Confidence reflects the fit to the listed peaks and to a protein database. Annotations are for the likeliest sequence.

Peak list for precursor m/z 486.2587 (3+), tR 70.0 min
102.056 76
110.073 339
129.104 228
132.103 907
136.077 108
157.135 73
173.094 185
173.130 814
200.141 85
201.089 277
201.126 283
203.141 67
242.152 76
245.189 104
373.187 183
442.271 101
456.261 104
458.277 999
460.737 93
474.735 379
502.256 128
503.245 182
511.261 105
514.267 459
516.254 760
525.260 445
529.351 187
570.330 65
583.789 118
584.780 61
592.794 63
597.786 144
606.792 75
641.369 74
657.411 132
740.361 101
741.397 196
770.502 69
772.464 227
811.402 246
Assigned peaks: 102.056: immonium E, 110.073: immonium H, 132.103: y1, 136.077: immonium Y, 173.094: EA-CO internal, 201.089: EA internal, 245.189: y2, 474.735: b8²⁺, 514.267: b4, 516.254: b9-H2O²⁺, 525.260: b9²⁺, 597.786: b10-H2O²⁺, 606.792: b10²⁺, 740.361: b6, 811.402: b7
Sequence: RELDPEAHTYIL - very high
PTMs: none | Calculated mass: 1455.7358 Da | Precursor mass error: +12.7 ppm | Explained intensity: 49% | Backbone bonds with an ion: 7 of 11 | Taxon: Homo sapiens

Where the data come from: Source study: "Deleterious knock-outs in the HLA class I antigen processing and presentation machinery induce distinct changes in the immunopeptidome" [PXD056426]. Organism: Homo sapiens. Recorded for this sample: strain: HAP1; material: cultured cells; extract: HLA class I immunopeptides (W6/32 immunoprecipitation). The workflow contained no protease digestion step. MS/MS on Q Exactive HF, fragmentation by HCD.